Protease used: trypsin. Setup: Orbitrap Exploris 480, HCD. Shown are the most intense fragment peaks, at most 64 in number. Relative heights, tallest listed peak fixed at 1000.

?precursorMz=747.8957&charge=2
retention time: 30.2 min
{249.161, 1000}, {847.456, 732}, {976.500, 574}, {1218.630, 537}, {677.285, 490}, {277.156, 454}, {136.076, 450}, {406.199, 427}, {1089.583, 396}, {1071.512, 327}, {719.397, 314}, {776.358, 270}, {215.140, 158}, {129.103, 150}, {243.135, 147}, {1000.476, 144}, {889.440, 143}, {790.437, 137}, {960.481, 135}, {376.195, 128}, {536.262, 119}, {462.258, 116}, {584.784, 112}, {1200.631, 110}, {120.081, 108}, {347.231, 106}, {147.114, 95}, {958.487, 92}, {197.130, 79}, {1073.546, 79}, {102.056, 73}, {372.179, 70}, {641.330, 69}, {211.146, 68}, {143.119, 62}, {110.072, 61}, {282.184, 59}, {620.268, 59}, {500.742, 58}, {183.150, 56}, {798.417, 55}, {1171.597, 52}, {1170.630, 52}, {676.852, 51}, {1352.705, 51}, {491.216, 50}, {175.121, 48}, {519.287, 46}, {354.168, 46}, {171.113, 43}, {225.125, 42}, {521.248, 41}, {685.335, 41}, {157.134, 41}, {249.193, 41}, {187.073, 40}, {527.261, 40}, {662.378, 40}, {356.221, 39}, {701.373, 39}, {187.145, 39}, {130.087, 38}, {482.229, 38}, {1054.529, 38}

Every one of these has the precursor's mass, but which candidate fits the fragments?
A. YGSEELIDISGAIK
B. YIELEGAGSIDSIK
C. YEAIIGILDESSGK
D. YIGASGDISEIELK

B

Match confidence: very strong, 99%
Peak labels:
  102.06 E immonium
  129.10 y1-H2O
  130.09 y1-NH3
  136.08 Y immonium
  147.11 y1
  187.07 internal EG
  215.14 internal IE-CO
  225.13 internal IE-H2O
  243.14 internal IE
  249.16 a2
  277.16 b2
  347.23 y3
  354.17 internal ELE-H2O
  356.22 internal IEL
  372.18 internal ELE
  406.20 b3
  462.26 y4
  519.29 b4
  662.38 y6
  719.40 y7
  790.44 y8
  847.46 y9
  958.49 y10-H2O
  976.50 y10
  1089.58 y11
  1218.63 y12